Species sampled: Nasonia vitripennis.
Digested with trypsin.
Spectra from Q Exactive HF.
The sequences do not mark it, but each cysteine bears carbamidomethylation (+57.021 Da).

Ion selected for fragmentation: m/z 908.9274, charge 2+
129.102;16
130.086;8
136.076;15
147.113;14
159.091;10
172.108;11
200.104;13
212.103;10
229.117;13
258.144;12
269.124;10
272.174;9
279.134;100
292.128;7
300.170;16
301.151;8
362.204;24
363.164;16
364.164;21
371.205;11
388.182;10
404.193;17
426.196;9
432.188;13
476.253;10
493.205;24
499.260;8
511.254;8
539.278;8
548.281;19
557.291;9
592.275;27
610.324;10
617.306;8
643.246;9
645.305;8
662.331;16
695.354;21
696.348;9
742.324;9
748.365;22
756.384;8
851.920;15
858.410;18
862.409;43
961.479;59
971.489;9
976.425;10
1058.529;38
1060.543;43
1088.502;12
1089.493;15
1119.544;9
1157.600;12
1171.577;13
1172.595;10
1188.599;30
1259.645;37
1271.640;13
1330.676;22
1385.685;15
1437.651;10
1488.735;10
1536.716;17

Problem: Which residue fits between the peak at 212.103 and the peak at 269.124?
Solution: The gap amounts to 57.021; the matching residue is glycine (G) at residue mass 57.021.

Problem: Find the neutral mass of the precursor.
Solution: First m/z − 1.00728, then × 2: 1815.840 Da.

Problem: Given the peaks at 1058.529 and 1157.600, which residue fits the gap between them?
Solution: The residue matching the gap of 99.071 is valine (V), residue mass 99.068.

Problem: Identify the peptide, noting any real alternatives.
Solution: GGPGYNNVSLYFWSQK, 90%

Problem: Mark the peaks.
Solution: 129.102 is y1-H2O; 130.086 is y1-NH3; 136.076 is imm. Y; 147.113 is y1; 159.091 is imm. W; 212.103 is b3; 258.144 is y2-NH3; 269.124 is b4; 301.151 is int. NVS; 362.204 is y3; 404.193 is a5; 432.188 is b5; 511.254 is int. SLYF; 548.281 is y4; 643.246 is b7-NH3; 695.354 is y5; 851.920 is y14 2+; 858.410 is y6; 971.489 is y7; 1058.529 is y8; 1157.600 is y9; 1271.640 is y10; 1385.685 is y11; 1437.651 is b13-H2O

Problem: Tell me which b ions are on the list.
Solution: b3, b4 and b5.

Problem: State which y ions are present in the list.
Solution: y1, y3, y4, y5, y6, y7, y8, y9, y10, y11 and y14.

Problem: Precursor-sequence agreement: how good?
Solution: The calculated m/z is 908.9363, so the error is -9.8 ppm.

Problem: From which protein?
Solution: Salivary secreted peptide (103317398, A0A7M7HEK5), residues 88 to 103.